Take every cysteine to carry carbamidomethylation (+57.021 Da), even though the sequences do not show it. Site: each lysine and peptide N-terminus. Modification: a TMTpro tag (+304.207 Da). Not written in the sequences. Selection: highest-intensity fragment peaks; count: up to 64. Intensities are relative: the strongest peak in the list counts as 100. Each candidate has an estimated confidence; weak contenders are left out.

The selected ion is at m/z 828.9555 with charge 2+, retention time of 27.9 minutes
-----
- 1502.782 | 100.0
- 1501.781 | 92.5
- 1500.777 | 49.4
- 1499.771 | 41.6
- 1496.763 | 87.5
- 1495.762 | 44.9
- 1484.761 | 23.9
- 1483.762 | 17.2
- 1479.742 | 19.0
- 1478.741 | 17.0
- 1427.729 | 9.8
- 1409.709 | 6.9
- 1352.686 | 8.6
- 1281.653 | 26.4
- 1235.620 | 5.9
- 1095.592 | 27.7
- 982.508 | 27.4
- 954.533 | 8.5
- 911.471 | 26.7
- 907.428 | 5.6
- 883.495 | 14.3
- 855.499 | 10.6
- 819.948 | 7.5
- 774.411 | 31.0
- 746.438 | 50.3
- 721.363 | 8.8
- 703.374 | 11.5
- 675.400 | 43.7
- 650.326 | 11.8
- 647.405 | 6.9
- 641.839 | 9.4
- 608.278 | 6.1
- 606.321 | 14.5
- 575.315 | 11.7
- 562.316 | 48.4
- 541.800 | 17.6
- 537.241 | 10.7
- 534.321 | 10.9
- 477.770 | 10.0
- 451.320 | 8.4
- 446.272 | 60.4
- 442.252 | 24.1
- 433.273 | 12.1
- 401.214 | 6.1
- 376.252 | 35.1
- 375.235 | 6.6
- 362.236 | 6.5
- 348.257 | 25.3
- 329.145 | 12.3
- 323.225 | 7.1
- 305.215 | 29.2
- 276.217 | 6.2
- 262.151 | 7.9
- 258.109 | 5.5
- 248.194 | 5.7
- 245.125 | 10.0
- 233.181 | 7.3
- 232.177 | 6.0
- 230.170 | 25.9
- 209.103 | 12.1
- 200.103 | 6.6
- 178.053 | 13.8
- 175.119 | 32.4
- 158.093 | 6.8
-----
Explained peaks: 175.119 = y(1); 262.151 = y(2); 375.235 = y(3); 446.272 = y(4); 575.315 = y(5); 703.374 = y(6); 774.411 = y(7); 911.471 = y(8); 982.508 = y(9); 1095.592 = y(10); 1281.653 = y(12); 376.252 = b(1); 433.273 = b(2); 562.316 = b(3); 675.400 = b(4); 746.438 = b(5); 883.495 = b(6); 442.252 = b(6)++; 954.533 = b(7); 477.770 = b(7)++; 541.800 = b(8)++; 606.321 = b(9)++; 641.839 = b(10)++; 158.093 = y(1)-NH3; 245.125 = y(2)-NH3; 348.257 = a(1); 534.321 = a(3); 647.405 = a(4); 855.499 = a(6); 819.948 = parent-H2O++; 200.103 = internal-AQ; 209.103 = internal-AH; 258.109 = internal-QE; 329.145 = internal-AQE; 305.215 = intact tag
Candidate: AGELAHAQEALSR
How sure: almost certain, 99%
Modifications: only the fixed ones | Elemental formula: C64[13C]7H118N20[15N]2O23 | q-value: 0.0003 | Neutral mass: 1655.896 Da

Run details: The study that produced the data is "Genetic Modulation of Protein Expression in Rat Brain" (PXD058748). This sample is of Rattus norvegicus origin. Conditions of this sample: material: whole brain. Cleaved with trypsin. Setup: Orbitrap Fusion, HCD.